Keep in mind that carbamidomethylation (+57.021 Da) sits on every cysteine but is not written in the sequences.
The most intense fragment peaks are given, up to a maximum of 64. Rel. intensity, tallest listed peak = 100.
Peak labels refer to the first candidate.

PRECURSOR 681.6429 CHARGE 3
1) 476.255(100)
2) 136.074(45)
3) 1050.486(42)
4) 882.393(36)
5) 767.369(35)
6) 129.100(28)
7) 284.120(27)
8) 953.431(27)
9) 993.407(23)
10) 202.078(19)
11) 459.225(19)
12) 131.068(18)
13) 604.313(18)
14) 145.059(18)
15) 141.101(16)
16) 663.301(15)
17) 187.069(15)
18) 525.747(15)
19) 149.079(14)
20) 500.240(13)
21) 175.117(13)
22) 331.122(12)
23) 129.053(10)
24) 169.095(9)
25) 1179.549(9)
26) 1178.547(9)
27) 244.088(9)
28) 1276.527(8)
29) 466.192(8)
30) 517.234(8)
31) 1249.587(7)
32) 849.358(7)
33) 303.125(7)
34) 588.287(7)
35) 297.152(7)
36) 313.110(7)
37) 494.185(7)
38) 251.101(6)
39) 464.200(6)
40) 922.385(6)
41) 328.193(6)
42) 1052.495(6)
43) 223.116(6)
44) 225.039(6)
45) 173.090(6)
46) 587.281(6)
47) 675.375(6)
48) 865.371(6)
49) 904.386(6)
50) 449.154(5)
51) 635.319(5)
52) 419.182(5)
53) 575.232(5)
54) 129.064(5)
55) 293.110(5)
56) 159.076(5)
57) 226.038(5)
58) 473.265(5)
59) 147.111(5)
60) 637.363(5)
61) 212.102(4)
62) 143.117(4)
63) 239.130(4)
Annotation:
y1 +R	175.117
y4 +PGF	476.255
y5 +Q	604.313
y6 +Y	767.369
y7 +D	882.393
y8 +A	953.431
y9 +P	1050.486
y9(2+)	525.747
y11 +GA	1178.547
y12 +A	1249.587
b2 +SG	145.059
b3 +G	202.078
b4 +E	331.122
b5 +Y	494.185
b9	865.371
b10 +G	922.385
b11 +A	993.407
b14 +PAD	1276.527
y4-17	459.225
y5-17	587.281
y9-17(2+)	517.234
b4-18	313.110
a4	303.125
AG internal	129.064
AP-28 internal	141.101
GE-28 internal	159.076
AP internal	169.095
GE internal	187.069
GGE internal	244.088
PAD internal	284.120
EY internal	293.110
AGAP internal	297.152
KAGA internal	328.193
immonium Y	136.074
y11 iso1	1179.549
Best match: SGGEYGDKAGAPADYQPGFR - 99%
Mass error: -3.0 ppm
Bond coverage: 14 of 19
Source protein: Small ribosomal subunit protein eS10y (RPS10B, Q9FFS8)
Species: Arabidopsis thaliana
Residues the ladder does not order: S1-G2, G6-K8, P17-F19

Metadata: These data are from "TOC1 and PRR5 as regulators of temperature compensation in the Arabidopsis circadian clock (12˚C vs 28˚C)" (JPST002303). Organism: Arabidopsis thaliana. The peptides come from proteins digested with trypsin. Data were collected with HCD fragmentation on Orbitrap Exploris 480.